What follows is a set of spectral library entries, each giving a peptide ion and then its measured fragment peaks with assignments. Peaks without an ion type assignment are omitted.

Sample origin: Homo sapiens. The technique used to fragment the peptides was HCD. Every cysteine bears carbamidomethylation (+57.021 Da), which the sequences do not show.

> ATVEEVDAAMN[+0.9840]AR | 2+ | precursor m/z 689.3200
145.097	9	a2
155.081	10	b2-H2O
173.091	19	b2
173.128	8	int TV-CO
175.118	14	y1
201.122	15	int TV
229.117	20	int VE
246.155	100	y2
254.149	31	b3-H2O
259.091	8	int EE
358.159	13	int VEE
361.182	16	y3
373.207	7	a4
401.203	6	b4
492.224	13	y4
512.236	7	b5-H2O
530.247	7	b5
563.261	15	y5
634.295	23	y6
749.322	41	y7
848.391	29	y8
977.432	23	y9
1106.472	20	y10
1205.553	7	y11
Estimated confidence: 99%

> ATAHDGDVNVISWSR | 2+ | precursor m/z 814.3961
175.118	26	y1
181.108	13	int AH-CO
209.103	12	int AH
226.118	12	b3-H2O
253.092	25	int HD
262.149	16	y2
324.129	15	int AHD
353.191	25	a4
363.173	15	b4-H2O
381.186	29	b4
448.228	13	y3
496.218	32	b5
535.261	38	y4
648.345	30	y5
668.262	21	b7
692.831	100	y12 2+
728.353	25	y13 2+
728.852	28	y13 2+ isotope
747.412	13	y6
767.326	13	b8
805.391	34	p-H2O 2+
861.454	25	y7
960.527	37	y8
1075.557	14	y9
1132.569	69	y10
1247.601	84	y11
Estimated confidence: 99%

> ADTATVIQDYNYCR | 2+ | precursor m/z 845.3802
173.092	9	int TA
175.118	11	y1
270.107	24	b3-H2O
288.118	21	b3
335.148	10	y2
341.144	15	b4-H2O
359.155	7	b4
373.210	31	int TATV
442.189	24	b5-H2O
460.204	12	b5
498.209	11	y3
541.260	29	b6-H2O
559.272	11	b6
612.251	12	y4
654.346	6	b7-H2O
775.316	34	y5
890.342	34	y6
1001.372	12	y7-NH3
1018.401	70	y7
1131.486	100	y8
1230.554	30	y9
1331.600	27	y10
Estimated confidence: 99%